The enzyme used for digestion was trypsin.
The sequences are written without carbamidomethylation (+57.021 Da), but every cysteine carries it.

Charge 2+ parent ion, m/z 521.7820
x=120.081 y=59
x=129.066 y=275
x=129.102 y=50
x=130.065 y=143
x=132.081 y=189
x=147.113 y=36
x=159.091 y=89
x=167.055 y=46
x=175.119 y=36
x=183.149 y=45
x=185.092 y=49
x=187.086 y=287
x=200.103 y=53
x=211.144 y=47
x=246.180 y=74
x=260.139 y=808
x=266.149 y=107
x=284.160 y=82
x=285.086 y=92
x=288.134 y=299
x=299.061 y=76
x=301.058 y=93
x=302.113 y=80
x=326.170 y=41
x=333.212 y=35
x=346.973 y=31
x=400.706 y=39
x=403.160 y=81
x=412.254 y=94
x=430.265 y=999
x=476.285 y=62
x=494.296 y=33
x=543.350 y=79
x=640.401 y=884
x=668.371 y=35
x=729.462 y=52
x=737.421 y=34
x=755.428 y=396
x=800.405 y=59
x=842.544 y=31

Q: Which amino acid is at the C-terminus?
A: That is lysine (K).

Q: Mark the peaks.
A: y(1) +K 147.113 | y(2) +V 246.180 | y(3) +S 333.212 | y(4) +P 430.265 | y(5) +L 543.350 | y(6) +P 640.401 | y(7) +D 755.428 | b(2) +TW 288.134 | b(3) +D 403.160 | y(1)-H2O 129.102 | y(4)-H2O 412.254 | y(7)-H2O 737.421 | a(2) 260.139 | int. PL-CO 183.149 | int. PS 185.092 | int. PL 211.144 | int. PSV-H2O 266.149 | int. PSV 284.160 | int. WD 302.113 | int. DPL 326.170 | int. PLPSV 494.296 | imm. W 159.091

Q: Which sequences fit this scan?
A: TWDPLPSVK (confidence 99%)

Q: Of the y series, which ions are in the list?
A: y1, y2, y3, y4, y5, y6 and y7.